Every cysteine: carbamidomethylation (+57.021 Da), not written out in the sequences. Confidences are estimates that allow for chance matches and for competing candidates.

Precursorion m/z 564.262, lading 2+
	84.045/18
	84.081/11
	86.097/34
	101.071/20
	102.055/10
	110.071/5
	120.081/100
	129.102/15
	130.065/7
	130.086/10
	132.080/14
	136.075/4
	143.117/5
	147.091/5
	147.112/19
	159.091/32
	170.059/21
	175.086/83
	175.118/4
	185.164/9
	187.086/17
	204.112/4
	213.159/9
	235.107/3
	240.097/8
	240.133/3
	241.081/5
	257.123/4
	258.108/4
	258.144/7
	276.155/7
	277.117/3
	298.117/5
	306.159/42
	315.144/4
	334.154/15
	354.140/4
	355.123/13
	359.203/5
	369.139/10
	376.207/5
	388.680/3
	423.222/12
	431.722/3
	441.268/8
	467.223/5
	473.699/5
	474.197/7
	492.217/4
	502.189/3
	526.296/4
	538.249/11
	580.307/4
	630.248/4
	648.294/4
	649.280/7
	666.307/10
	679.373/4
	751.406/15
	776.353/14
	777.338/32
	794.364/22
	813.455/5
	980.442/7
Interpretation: FWQQDFEK
Assignment confidence: 99%
Other candidates: none
Mods: none | Chemical formula: C54H70N12O15 | Calculated monoisotopic mass: 1126.5084 Da | Backbone bonds with an ion: 7 of 7 | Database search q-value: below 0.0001 | Protein match: Scinderin like a (scinla, A0A671V536) | Protein positions: 717-724 | Stretches of unproven order: none
Fragment matches: 84.045 = Imm-E-H2O | 84.081 = Imm-K-NH3 | 101.071 = Imm-Q | 102.055 = Imm-E | 120.081 = Imm-F | 129.102 = y1-H2O | 130.086 = y1-NH3 | 147.112 = y1 | 159.091 = Imm-W | 257.123 = internal QQ | 258.144 = y2-H2O | 276.155 = y2 | 277.117 = internal FE | 306.159 = a2 | 315.144 = internal WQ | 334.154 = b2 | 388.680 = y6-H2O++ | 423.222 = y3 | 538.249 = y4 | 648.294 = y5-H2O | 649.280 = y5-NH3 | 666.307 = y5 | 776.353 = y6-H2O | 777.338 = y6-NH3 | 794.364 = y6 | 980.442 = y7

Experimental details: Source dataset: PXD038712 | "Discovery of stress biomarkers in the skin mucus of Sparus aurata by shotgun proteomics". Origin (species): Sparus aurata. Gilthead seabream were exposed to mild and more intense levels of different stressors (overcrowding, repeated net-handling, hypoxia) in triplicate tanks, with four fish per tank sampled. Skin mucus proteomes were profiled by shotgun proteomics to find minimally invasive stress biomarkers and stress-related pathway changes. Recorded for this sample: material: skin mucus; treatment: hypoxia. Proteolysis: trypsin. Acquisition was done on Q Exactive.